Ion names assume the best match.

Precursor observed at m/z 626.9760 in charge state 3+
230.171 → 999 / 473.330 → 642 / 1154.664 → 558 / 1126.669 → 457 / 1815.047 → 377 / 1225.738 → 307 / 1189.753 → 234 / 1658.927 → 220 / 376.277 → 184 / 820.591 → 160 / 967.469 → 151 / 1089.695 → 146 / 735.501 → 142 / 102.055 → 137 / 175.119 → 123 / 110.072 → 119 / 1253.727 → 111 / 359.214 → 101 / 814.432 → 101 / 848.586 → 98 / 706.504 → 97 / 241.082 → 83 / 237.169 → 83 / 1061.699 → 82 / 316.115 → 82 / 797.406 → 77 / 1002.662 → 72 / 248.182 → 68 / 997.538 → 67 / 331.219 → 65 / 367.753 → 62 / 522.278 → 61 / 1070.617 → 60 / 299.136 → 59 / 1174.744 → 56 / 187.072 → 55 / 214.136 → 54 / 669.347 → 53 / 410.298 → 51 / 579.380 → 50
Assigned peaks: y1 at 376.277, y2 at 473.330, y2^2+ at 237.169, b3 at 316.115, b2-18 at 241.082, a1 at 102.055, cleaved tag at 230.171
Best hit: [+42.0106]-SEGESQTVLSSGSDPK[+229.1629] (toss-up)
Observed mass: 1877.906 Da

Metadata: Sample: Homo sapiens. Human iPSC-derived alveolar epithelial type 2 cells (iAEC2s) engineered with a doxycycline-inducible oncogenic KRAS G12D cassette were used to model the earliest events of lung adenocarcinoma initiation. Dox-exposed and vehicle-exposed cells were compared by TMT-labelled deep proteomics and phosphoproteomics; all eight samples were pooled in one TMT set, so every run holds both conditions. Sample details: strain: iPSC line with NKX2-1 GFP and SFTPC tdTomato reporters; material: iPSC-derived alveolar epithelial type 2 cells; genotype: doxycycline-inducible KRAS G12D in AAVS1; extract: whole proteome; tmt mix: doxycycline vs vehicle. The peptides result from digestion with trypsin. The data come from Q Exactive HF-X. Charge deconvolution was applied to those fragments whose charge was readable.